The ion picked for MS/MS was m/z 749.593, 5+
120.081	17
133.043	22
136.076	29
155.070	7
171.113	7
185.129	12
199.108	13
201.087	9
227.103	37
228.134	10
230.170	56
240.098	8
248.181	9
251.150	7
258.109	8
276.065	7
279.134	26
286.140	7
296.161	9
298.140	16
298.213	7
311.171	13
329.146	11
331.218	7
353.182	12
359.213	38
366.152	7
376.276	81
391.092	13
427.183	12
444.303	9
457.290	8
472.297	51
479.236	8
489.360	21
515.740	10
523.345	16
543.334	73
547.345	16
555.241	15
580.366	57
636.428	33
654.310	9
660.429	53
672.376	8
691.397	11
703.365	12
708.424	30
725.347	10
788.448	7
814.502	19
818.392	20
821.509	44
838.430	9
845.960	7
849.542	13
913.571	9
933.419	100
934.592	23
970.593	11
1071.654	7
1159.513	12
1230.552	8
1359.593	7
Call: [+229.1629]-ELAC[+57.0215]DDPEAEQVALLAVDYLNNHLLQGFK[+229.1629] (99%)
Matched intensity: 77%
Bond coverage: 18 of 28
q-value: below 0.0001
Source protein: Alpha-2-HS-glycoprotein (Ahsg, P29699)
Protein positions: 29-57
Organism: Mus musculus
Stretches of unproven order: P7-E8, Q11-V17, Y19-N22
Fragment matches: 120.081: imm. F, 133.043: imm. C(cam), 136.076: imm. Y, 171.113: int(VA), 185.129: int(LA), 199.108: int(PE-CO), 201.087: int(EA), 227.103: int(PE), 228.134: int(QV), 230.170: tag ion, 240.098: int(EQ-H2O), 251.150: int(HL), 258.109: int(EQ), 276.065: int(C[+57.0215]D), 286.140: int(AVD), 298.140: int(PEA), 298.213: int(ALL), 329.146: int(AEQ), 331.218: a1, 359.213: b1, 366.152: int(NNH), 376.276: y1, 391.092: int(C[+57.0215]DD), 427.183: int(PEAE), 444.303: a2, 472.297: b2, 479.236: int(LNNH), 523.345: y2, 543.334: b3, 555.241: int(PEAEQ), 580.366: y3, 654.310: int(PEAEQV), 691.397: y4-NH3, 703.365: b4, 708.424: y4, 788.448: y11^2+, 818.392: b5, 821.509: y5, 845.960: y12^2+, 933.419: b6, 934.592: y6, 1071.654: y7, 1159.513: b8, 1230.552: b9, 1359.593: b10

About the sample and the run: Taxonomy: Mus musculus. Recorded for this sample: material: liver. enzyme=trypsin. Data acquired on Q Exactive HF.